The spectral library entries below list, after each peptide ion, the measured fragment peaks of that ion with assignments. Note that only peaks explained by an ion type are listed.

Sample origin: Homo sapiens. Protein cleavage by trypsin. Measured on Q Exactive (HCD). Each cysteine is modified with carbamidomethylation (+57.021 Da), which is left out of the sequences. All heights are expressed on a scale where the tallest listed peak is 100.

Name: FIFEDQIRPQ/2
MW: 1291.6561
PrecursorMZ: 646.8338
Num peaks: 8
233.164 100 a2
244.129 26 y2
261.159 27 b2
277.117 19 internal-FE
400.225 13 y3
756.396 51 y6
885.439 20 y7
1032.518 85 y8
ID confidence: secure, 99%